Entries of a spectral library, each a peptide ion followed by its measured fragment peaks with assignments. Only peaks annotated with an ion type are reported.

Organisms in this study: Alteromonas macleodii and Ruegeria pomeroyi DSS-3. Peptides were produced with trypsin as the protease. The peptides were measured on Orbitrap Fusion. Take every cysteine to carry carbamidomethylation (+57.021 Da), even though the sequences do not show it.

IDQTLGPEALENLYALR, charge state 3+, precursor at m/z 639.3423
<pre>
175.119 / 780 = y1
229.118 / 201 = b2
284.123 / 210 = int. GPE
288.203 / 266 = y2
298.139 / 241 = int. PEA
355.159 / 187 = int. GPEA
357.176 / 215 = b3
359.240 / 733 = y3
522.303 / 1000 = y4
635.388 / 332 = y5
749.430 / 766 = y6
861.453 / 230 = y7-NH3
878.472 / 886 = y7
991.558 / 335 = y8
1062.590 / 230 = y9
</pre>
Estimated confidence: 99%

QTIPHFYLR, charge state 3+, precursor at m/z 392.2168
<pre>
158.092 / 51 = y1-NH3
175.119 / 314 = y1
207.124 / 145 = int. PH-CO
212.102 / 62 = b2-H2O
235.119 / 441 = int. PH
257.139 / 53 = int. HF-CO
271.176 / 88 = y2-NH3
280.151 / 102 = b5-H2O 2+
283.143 / 79 = int. FY-CO
285.134 / 74 = int. HF
288.203 / 104 = y2
311.139 / 63 = int. FY
325.186 / 138 = b3-H2O
368.200 / 616 = y5 2+
386.213 / 90 = parent-H2O 3+
416.726 / 512 = y6 2+
422.239 / 73 = b4-H2O
451.266 / 392 = y3
473.267 / 179 = y7 2+
559.297 / 44 = b5-H2O
598.334 / 1000 = y4
735.392 / 250 = y5
832.445 / 162 = y6
</pre>
Estimated confidence: 99%

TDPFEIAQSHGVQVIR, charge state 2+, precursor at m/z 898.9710
<pre>
175.119 / 540 = y1
217.133 / 350 = int. PF-CO
245.128 / 423 = int. PF
288.202 / 685 = y2
314.136 / 116 = b3
374.170 / 850 = int. PFE
387.270 / 122 = y3
461.203 / 125 = b4
487.256 / 231 = int. PFEI
515.332 / 129 = y4
590.246 / 317 = b5
604.348 / 117 = y11 2+
671.418 / 369 = y6
703.330 / 163 = b6
790.928 / 887 = y14 2+
808.480 / 418 = y7
895.511 / 624 = y8
1023.570 / 615 = y9
1094.606 / 1000 = y10
1207.691 / 409 = y11
1336.733 / 250 = y12
</pre>
Estimated confidence: 99%

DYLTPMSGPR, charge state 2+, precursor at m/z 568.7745
<pre>
175.119 / 174 = y1
187.144 / 186 = int. LT-CO
215.139 / 144 = int. LT
251.102 / 1000 = a2
255.145 / 54 = y2-NH3
279.097 / 557 = b2
312.166 / 39 = y3-NH3
322.662 / 121 = y6 2+
392.181 / 126 = b3
416.225 / 98 = y4
493.230 / 45 = b4
547.264 / 84 = y5
627.290 / 65 = y6-NH3
644.318 / 940 = y6
745.361 / 357 = y7
840.440 / 46 = y8-H2O
858.449 / 244 = y8
</pre>
Estimated confidence: 99%